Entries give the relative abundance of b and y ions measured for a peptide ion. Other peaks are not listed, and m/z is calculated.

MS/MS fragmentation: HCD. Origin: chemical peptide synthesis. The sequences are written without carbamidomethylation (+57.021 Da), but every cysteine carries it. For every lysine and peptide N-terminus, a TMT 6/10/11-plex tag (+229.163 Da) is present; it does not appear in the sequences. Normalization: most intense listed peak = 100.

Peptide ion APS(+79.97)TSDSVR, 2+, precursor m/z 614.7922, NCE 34
* 175.119/72 (y1+)
* 274.187/6 (y2+)
* 301.207/99 (b1+)
* 361.219/100 (y3+)
* 476.246/7 (y4+)
* 563.278/8 (y5+)
* 664.326/20 (y6+)
* 868.365/7 (b6+)

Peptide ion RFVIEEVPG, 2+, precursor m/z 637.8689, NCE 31
* 173.092/100 (y2+)
* 272.160/3 (y3+)
* 373.250/2 (b4++)
* 437.771/9 (b5++)
* 502.292/88 (b6++)
* 551.827/75 (b7++)
* 600.353/6 (b8++)
* 632.408/2 (b3+)
* 745.492/1 (b4+)
* 874.535/4 (b5+)
* 1003.577/42 (b6+)
* 1102.646/34 (b7+)

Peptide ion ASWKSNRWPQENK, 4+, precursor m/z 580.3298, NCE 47
* 301.207/91 (b1+)
* 376.276/89 (y1+)
* 388.239/79 (b2+)
* 422.740/8 (y5++)
* 430.256/16 (b7+++)
* 434.237/2 (y8+++)
* 463.247/2 (y9+++)
* 466.292/81 (b4++)
* 490.319/100 (y2+)
* 509.808/39 (b5++)
* 566.829/66 (b6++)
* 567.319/39 (b10+++)
* 574.319/34 (b3+)
* 593.830/4 (y7++)
* 610.333/2 (b11+++)
* 619.361/81 (y3+)
* 644.360/4 (y11+++)
* 644.880/12 (b7++)
* 650.852/8 (y8++)
* 694.368/13 (y9++)
* 747.420/42 (y4+)
* 786.446/6 (b9++)
* 844.473/97 (y5+)
* 850.475/6 (b10++)
* 1030.552/17 (y6+)
* 1132.651/11 (b6+)
* 1300.696/4 (y8+)
* 1387.728/4 (y9+)

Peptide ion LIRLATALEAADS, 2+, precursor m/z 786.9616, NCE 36
* 106.050/3 (y1+)
* 221.077/14 (y2+)
* 292.114/2 (y3+)
* 343.254/6 (b1+)
* 363.151/2 (y4+)
* 449.308/4 (b6++)
* 456.338/2 (b2+)
* 484.826/15 (b7++)
* 541.368/21 (b8++)
* 605.890/100 (b9++)
* 612.439/3 (b3+)
* 641.408/61 (b10++)
* 676.927/25 (b11++)
* 734.440/58 (b12++)
* 796.561/1 (b5+)
* 897.608/2 (b6+)
* 968.645/6 (b7+)
* 1081.729/6 (b8+)
* 1210.772/10 (b9+)
* 1230.669/2 (y12+)
* 1281.809/3 (b10+)

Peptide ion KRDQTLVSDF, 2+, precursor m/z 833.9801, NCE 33
* 166.086/4 (y1+)
* 281.113/2 (y2+)
* 544.335/7 (b5++)
* 600.877/18 (b6++)
* 650.411/22 (b7++)
* 693.927/8 (b8++)
* 751.441/100 (b9++)
* 858.556/7 (b3+)
* 1299.815/2 (b7+)

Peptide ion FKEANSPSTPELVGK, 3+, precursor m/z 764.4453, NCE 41
* 376.276/79 (y1+)
* 377.239/12 (b1+)
* 432.273/28 (b3++)
* 433.297/100 (y2+)
* 467.792/11 (b4++)
* 524.813/39 (b5++)
* 532.366/58 (y3+)
* 568.329/40 (b6++)
* 645.450/33 (y4+)
* 660.372/24 (b8++)
* 710.895/7 (b9++)
* 734.497/6 (b2+)
* 774.492/15 (y5+)
* 823.943/10 (b11++)
* 863.539/13 (b3+)
* 871.545/51 (y6+)
* 934.576/6 (b4+)
* 1048.619/15 (b5+)
* 1059.625/8 (y8+)
* 1135.651/10 (b6+)
* 1156.677/6 (y9+)

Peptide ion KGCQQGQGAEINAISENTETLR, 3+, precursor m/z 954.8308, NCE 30
* 175.119/10 (y1+)
* 288.203/2 (y2+)
* 294.218/1 (b1++)
* 389.251/8 (y3+)
* 402.744/4 (b3++)
* 466.773/8 (b4++)
* 518.293/2 (y4+)
* 530.802/19 (b5++)
* 559.313/14 (b6++)
* 587.428/5 (b1+)
* 619.341/5 (y5+)
* 623.342/37 (b7++)
* 644.450/1 (b2+)
* 651.853/35 (b8++)
* 687.372/40 (b9++)
* 733.384/13 (y6+)
* 751.893/92 (b10++)
* 804.480/2 (b3+)
* 808.435/30 (b11++)
* 862.427/10 (y7+)
* 865.456/38 (b12++)
* 900.975/35 (b13++)
* 949.458/100 (y8+)
* 957.517/15 (b14++)
* 1001.033/4 (b15++)
* 1060.597/8 (b5+)
* 1062.543/29 (y9+)
* 1065.554/2 (b16++)
* 1117.619/6 (b6+)
* 1122.576/2 (b17++)
* 1133.580/24 (y10+)
* 1237.621/2 (b19++)
* 1245.677/6 (b7+)
* 1247.623/49 (y11+)
* 1288.145/1 (b20++)
* 1302.699/4 (b8+)
* 1344.687/7 (b21++)
* 1360.707/23 (y12+)
* 1373.736/4 (b9+)
* 1489.749/14 (y13+)
* 1502.779/6 (b10+)
* 1560.786/5 (y14+)
* 1615.863/1 (b11+)
* 1617.808/14 (y15+)
* 1729.906/1 (b12+)
* 1745.866/2 (y16+)
* 1802.888/6 (y17+)
* 1930.947/1 (y18+)

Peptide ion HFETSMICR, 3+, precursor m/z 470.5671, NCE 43
* 175.119/19 (y1+)
* 184.118/8 (b1++)
* 257.652/4 (b2++)
* 322.174/6 (b3++)
* 335.150/13 (y2+)
* 367.229/100 (b1+)
* 372.698/1 (b4++)
* 448.234/19 (y3+)
* 514.298/15 (b2+)
* 579.274/11 (y4+)
* 643.340/6 (b3+)
* 666.306/14 (y5+)
* 744.388/1 (b4+)
* 767.354/8 (y6+)
* 896.396/1 (y7+)

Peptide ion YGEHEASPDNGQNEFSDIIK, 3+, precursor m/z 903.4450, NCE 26
* 376.276/57 (y1+)
* 423.203/9 (b5++)
* 458.722/16 (b6++)
* 489.360/81 (y2+)
* 502.238/15 (b7++)
* 579.298/7 (b3+)
* 602.444/36 (y3+)
* 608.278/19 (b9++)
* 665.299/16 (b10++)
* 693.810/17 (b11++)
* 716.357/16 (b4+)
* 717.471/31 (y4+)
* 757.839/55 (b12++)
* 804.503/86 (y5+)
* 814.861/41 (b13++)
* 845.399/40 (b5+)
* 853.433/65 (y13++)
* 879.382/100 (b14++)
* 896.949/22 (y14++)
* 916.436/33 (b6+)
* 951.571/59 (y6+)
* 952.916/38 (b15++)
* 996.432/12 (b16++)
* 1003.468/65 (b7+)
* 1053.946/35 (b17++)
* 1080.614/18 (y7+)
* 1110.488/27 (b18++)
* 1167.030/13 (b19++)
* 1194.657/23 (y8+)
* 1215.548/10 (b9+)
* 1329.591/6 (b10+)

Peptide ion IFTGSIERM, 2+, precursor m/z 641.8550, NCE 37
* 150.058/9 (y1+)
* 306.159/32 (y2+)
* 343.254/48 (b1+)
* 435.202/4 (y3+)
* 490.323/22 (b2+)
* 567.329/28 (b8++)
* 591.370/16 (b3+)
* 635.318/4 (y5+)
* 648.392/19 (b4+)
* 692.340/12 (y6+)
* 735.424/91 (b5+)
* 793.387/24 (y7+)
* 848.508/37 (b6+)
* 940.456/100 (y8+)
* 977.551/40 (b7+)

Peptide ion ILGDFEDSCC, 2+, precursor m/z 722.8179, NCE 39
* 179.048/68 (y1+)
* 339.079/29 (y2+)
* 343.254/41 (b1+)
* 456.338/27 (b2+)
* 513.360/12 (b3+)
* 628.387/100 (b4+)
* 775.455/37 (b5+)
* 904.498/17 (b6+)
* 1019.525/40 (b7+)
* 1106.557/9 (b8+)

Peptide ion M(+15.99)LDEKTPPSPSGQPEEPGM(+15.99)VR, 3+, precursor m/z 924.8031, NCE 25
* 175.119/10 (y1+)
* 377.206/10 (b1+)
* 465.721/7 (y8++)
* 490.290/3 (b2+)
* 546.312/13 (b5++)
* 558.261/7 (y10++)
* 575.297/60 (y5+)
* 596.836/100 (b6++)
* 605.317/37 (b3+)
* 645.362/7 (b7++)
* 650.304/13 (y12++)
* 704.340/17 (y6+)
* 734.359/7 (b4+)
* 737.405/60 (b9++)
* 790.872/100 (y15++)
* 829.447/13 (b11++)
* 857.958/7 (b12++)
* 921.987/80 (b13++)
* 930.435/43 (y8+)
* 1020.025/13 (y17++)
* 1035.035/23 (b15++)
* 1084.546/47 (y18++)
* 1091.617/7 (b5+)
* 1099.556/60 (b16++)
* 1115.515/7 (y10+)
* 1142.060/7 (y19++)
* 1192.665/37 (b6+)
* 1198.602/7 (y20++)
* 1299.600/37 (y12+)
* 1386.632/3 (y13+)
* 1473.802/7 (b9+)
* 1483.685/7 (y14+)
* 1580.737/23 (y15+)

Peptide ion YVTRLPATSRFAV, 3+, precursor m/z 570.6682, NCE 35
* 118.086/14 (y1+)
* 189.123/14 (y2+)
* 336.192/1 (y3+)
* 375.229/100 (b4++)
* 393.234/15 (b1+)
* 424.735/21 (y8++)
* 431.771/15 (b5++)
* 480.297/1 (b6++)
* 481.277/2 (y9++)
* 492.302/36 (b2+)
* 515.816/11 (b7++)
* 559.327/4 (y10++)
* 566.340/17 (b8++)
* 579.325/8 (y5+)
* 593.350/13 (b3+)
* 609.851/16 (y11++)
* 659.385/9 (y12++)
* 680.373/23 (y6+)
* 687.906/1 (b10++)
* 751.410/16 (y7+)
* 848.462/56 (y8+)
* 961.547/14 (y9+)